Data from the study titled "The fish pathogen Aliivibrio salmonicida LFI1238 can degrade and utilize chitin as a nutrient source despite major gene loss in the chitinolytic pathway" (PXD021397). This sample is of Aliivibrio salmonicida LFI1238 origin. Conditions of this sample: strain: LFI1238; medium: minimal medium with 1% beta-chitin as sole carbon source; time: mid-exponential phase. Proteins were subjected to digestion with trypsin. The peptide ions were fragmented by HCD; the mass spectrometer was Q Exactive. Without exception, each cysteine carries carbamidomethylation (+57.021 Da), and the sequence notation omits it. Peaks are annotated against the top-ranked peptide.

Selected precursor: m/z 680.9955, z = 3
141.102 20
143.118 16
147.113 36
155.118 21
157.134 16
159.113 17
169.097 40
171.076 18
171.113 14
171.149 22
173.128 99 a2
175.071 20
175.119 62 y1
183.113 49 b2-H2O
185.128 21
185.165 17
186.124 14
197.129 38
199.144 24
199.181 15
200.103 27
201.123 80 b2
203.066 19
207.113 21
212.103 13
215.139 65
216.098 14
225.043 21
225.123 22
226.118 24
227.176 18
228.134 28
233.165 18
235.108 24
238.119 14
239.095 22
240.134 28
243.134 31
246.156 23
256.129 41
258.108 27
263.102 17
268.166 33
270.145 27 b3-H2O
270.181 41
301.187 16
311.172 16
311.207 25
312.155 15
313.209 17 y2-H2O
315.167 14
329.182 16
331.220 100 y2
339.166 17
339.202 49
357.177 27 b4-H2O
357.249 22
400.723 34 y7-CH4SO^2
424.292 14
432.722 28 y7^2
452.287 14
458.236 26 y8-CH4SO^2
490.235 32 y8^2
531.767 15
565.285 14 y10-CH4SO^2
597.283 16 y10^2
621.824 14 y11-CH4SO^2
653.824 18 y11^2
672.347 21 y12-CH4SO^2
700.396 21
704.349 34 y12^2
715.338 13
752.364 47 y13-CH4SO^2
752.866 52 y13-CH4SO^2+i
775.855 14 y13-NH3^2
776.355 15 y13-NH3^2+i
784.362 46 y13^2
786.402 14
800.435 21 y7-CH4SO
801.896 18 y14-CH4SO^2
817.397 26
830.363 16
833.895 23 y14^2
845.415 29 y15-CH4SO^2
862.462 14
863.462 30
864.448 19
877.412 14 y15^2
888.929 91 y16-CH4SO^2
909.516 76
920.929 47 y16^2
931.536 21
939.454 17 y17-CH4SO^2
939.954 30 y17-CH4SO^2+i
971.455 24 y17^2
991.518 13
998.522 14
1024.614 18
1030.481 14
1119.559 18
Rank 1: VTSSVCTIVDDGTM(+15.99)LDRR
Confidence: very high, 99%
Monoisotopic mass: 2039.9616 Da
Intensity explained: 44%
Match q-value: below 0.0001
Protein match: Protein TldD (tldD, B6EM94)
Position in protein: 289-306
Measured neutral mass: 2039.965 Da
Order not fixed by the main ion series: V9-D10, G12-D16